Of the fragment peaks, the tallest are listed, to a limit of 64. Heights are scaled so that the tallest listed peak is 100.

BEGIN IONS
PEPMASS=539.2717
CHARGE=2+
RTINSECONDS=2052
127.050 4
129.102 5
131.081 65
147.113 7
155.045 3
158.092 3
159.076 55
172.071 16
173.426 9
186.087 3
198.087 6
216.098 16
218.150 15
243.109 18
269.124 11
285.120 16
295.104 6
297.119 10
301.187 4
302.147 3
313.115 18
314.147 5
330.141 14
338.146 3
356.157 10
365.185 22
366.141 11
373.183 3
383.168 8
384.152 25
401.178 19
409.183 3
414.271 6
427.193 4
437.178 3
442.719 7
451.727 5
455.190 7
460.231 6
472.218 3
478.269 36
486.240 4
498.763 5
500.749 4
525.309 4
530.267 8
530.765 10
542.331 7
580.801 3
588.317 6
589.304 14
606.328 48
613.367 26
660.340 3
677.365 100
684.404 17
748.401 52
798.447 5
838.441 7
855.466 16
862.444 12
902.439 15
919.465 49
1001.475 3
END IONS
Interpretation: SAGNAAQLM(+15.99)AK
ID confidence: 0.99
Elemental formula: C43H76N14O16S
Theoretical neutral mass: 1076.5284 Da
Explained intensity: 84%
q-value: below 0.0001
Stretches of unproven order: S1-A2
Ion assignments:
y1	147.113
y2	218.150
y3	365.185
y4	478.269
y5	606.328
y6	677.365
y7	748.401
y8	862.444
y9	919.465
b2	159.076
b3	216.098
b4	330.141
b5	401.178
b6	472.218
y1-H2O	129.102
y3-CH4SO	301.187
y4-CH4SO	414.271
y5-CH4SO	542.331
y5-NH3	589.304
y6-CH4SO	613.367
y6-NH3	660.340
y7-CH4SO	684.404
y8-CH4SO	798.447
y9-CH4SO	855.466
y9-NH3	902.439
y9-NH3++	451.727
b3-H2O	198.087
b4-NH3	313.115
b5-H2O	383.168
b5-NH3	384.152
b6-NH3	455.190
a2	131.081
a4	302.147
a5	373.183
precursor-H2O++	530.267
internal NA-CO	158.092
internal GN	172.071
internal NA	186.087
internal AGN	243.109
internal AGNA	314.147
precursor-H2O++ 13C	530.765

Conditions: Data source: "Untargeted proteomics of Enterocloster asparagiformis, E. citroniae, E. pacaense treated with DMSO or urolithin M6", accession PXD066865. Recorded for this sample: material: cell lysate; treatment: vehicle (DMSO); time: 4 h. The sample was digested using trypsin. Source instrument: Orbitrap Fusion.